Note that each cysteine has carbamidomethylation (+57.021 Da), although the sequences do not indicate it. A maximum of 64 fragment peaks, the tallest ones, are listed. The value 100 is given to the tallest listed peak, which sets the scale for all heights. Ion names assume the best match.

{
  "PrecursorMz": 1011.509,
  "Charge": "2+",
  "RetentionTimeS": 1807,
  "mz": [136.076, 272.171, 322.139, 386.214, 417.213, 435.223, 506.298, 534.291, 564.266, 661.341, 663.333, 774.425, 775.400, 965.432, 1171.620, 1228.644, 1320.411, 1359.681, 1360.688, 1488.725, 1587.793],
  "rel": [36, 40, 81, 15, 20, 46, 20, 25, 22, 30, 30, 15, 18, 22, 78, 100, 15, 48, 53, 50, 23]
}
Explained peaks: 1228.64 is y(11) | 322.14 is b(3) | 1171.62 is y(10) | 1360.69 is y(12) isotope | 1488.73 is y(13) | 1359.68 is y(12) | 435.22 is b(4) | 272.17 is y(2) | 136.08 is Imm-Y | 661.34 is y(5) | 663.33 is b(6) | 534.29 is b(5) | 1587.79 is y(14) | 417.21 is b(4)-H2O | 506.30 is a(5) | 774.43 is y(6) | 386.21 is y(3)
Potential peptides:
1. TGYLVEMGPTAQIFQNPR, 99%
Theoretical neutral mass: 2021.0040 Da
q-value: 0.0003
Observed mass: 2021.003 Da

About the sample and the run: Conditions of this sample: material: biological traces on historical clothing; extract: SDS-PAGE single band, trypsin digest. The proteins were cleaved with trypsin. MS/MS acquired on Orbitrap Astral.